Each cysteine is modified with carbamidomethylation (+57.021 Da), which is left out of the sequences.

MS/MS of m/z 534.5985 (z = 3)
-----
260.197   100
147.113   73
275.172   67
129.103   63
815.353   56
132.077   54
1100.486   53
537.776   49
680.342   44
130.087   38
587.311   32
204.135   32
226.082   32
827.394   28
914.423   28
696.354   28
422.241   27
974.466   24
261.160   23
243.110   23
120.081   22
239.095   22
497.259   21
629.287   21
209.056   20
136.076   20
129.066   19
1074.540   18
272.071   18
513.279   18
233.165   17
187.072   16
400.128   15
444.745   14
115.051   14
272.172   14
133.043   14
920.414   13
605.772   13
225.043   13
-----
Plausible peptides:
1. NQGEVGEIREDDLK	confident
Modifications: none | Molecular formula: C65H108N20O27 | Monoisotopic mass: 1600.7693 Da | Precursor error: +2.7 ppm | Residues whose order the peaks leave open: N1-Q2, G3-E4, G6-E7, R9-D12
Peak annotations: 129.103 -> y1-H2O | 130.087 -> y1-NH3 | 147.113 -> y1 | 226.082 -> b2-NH3 | 243.110 -> b2 | 260.197 -> y2 | 444.745 -> y7^2 | 537.776 -> y9^2 | 587.311 -> y10^2 | 605.772 -> b11-NH3^2 | 680.342 -> y12^2 | 827.394 -> b8 | 1074.540 -> y9

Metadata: The proteins were cleaved with trypsin. Fragment ions were generated by HCD.